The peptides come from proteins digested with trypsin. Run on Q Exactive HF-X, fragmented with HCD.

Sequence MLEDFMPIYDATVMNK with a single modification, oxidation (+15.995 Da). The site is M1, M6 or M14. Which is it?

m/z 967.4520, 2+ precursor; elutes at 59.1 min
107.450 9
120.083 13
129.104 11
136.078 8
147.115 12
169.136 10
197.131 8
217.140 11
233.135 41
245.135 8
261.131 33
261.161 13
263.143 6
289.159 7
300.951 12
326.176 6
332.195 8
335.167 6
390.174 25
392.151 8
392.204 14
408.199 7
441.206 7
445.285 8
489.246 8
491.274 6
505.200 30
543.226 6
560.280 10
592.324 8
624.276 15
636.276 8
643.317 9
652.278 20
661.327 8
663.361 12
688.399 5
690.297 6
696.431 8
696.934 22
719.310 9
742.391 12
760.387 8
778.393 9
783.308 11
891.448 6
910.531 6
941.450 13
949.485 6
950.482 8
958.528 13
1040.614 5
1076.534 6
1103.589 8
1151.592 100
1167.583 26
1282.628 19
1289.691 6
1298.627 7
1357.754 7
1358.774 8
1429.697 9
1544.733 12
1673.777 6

The answer is M1, corresponding to M[Oxidation]LEDFMPIYDATVMNK. It is M1, and not M6, that fits b2 at 261.131, b3 at 390.174 and b4 at 505.200. b2 at 261.131, b4 at 505.200 and y10 at 1151.592 can be matched with the modification on M1, but not with it on M14.

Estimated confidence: very strong
Matched peaks: y1 at 147.115; y2 at 261.161; y3 at 392.204; y4 at 491.274; y5 at 592.324; y6 at 663.361; y7 at 778.393; y8 at 941.450; y10 at 1151.592; y11 at 1282.628; y12 at 1429.697; y13 at 1544.733; y14 at 1673.777; b2 at 261.131; b3 at 390.174; b4 at 505.200; b5 at 652.278; b6 at 783.308; y1-H2O at 129.104; y7-H2O at 760.387; b2-CH4SO at 197.131; b3-CH4SO at 326.176; b4-CH4SO at 441.206; a2 at 233.135; a5 at 624.276; internal EDF at 392.151; internal PIYDA at 560.280; internal PIYDAT at 661.327; imm F at 120.083; imm Y at 136.078